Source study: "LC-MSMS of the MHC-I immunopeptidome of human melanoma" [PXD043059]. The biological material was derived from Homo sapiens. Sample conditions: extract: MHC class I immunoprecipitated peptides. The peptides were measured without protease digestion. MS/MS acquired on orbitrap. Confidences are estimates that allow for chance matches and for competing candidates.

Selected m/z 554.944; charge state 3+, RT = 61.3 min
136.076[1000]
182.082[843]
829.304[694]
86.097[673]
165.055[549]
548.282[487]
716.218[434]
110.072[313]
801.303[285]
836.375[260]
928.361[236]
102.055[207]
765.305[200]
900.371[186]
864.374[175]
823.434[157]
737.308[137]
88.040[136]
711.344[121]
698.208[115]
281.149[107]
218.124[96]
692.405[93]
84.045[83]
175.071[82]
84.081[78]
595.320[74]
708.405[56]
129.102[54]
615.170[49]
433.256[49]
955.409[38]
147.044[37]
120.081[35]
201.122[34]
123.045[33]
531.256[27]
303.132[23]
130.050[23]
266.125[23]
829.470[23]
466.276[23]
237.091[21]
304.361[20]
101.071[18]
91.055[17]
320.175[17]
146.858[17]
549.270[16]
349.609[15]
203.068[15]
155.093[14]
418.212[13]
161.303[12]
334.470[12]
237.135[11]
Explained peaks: {"y1 +Y": 182.082, "y3 +RK": 466.276, "y4 +E": 595.320, "y5 +L": 708.405, "y6 +D": 823.434, "b2 +RY": 320.175, "b3 +L": 433.256, "b4 +D": 548.282, "b5 +Y": 711.344, "b7 +ED": 955.409, "b4-NH3": 531.256, "prec-NH3^3": 549.270, "imm. E-H2O": 84.045, "imm. K-NH3": 84.081, "imm. L/I": 86.097, "imm. D": 88.040, "imm. E": 102.055, "imm. Y": 136.076}
Candidate peptides:
1. RYLDYEDLERKY - 0.99
Modifications: none
Matched intensity: 48%
Cleavages seen: 9 of 11
Protein's organism: Homo sapiens